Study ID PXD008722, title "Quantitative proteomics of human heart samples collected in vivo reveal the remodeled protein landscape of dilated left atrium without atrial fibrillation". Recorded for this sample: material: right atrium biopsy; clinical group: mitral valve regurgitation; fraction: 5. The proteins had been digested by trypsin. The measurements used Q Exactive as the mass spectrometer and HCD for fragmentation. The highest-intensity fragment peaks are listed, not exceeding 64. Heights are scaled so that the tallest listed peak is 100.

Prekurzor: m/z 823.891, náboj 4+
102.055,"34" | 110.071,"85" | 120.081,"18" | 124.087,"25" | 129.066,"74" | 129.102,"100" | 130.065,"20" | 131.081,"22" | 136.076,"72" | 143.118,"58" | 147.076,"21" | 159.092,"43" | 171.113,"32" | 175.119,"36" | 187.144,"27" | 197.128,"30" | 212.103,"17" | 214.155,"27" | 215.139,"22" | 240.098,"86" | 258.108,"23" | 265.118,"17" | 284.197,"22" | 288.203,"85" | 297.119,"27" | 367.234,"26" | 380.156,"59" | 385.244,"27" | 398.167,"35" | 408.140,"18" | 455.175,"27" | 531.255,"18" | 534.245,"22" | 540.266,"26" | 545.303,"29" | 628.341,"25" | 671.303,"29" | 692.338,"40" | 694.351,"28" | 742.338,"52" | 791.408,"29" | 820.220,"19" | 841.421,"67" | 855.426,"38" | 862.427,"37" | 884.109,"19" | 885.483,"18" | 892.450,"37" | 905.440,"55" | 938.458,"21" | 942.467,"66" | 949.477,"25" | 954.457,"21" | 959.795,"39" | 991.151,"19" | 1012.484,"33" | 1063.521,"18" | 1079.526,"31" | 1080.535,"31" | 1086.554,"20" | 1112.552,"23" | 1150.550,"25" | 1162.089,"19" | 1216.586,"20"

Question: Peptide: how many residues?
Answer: Residues: 29.

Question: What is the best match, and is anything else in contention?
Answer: EQGTYEDFVEGLRVFDKESNGTVM(+15.99)GAELR - high

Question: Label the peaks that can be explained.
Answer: y1 at 175.12, y2 at 288.20, y5 at 545.30, y6 at 692.34, y7 at 791.41, y8 at 892.45, y9 at 949.48, y10 at 1063.52, y11 at 1150.55, y20^2+ at 1112.55, y21^2+ at 1162.09, y23^3+ at 862.43, y24^3+ at 905.44, y25^3+ at 959.80, y27^3+ at 1012.48, b2 at 258.11, y6-CH4SO at 628.34, y9-CH4SO at 885.48, y11-CH4SO at 1086.55, b2-H2O at 240.10, b3-H2O at 297.12, b4-H2O at 398.17, a1 at 102.06, int. YED at 408.14, immonium F at 120.08, immonium Y at 136.08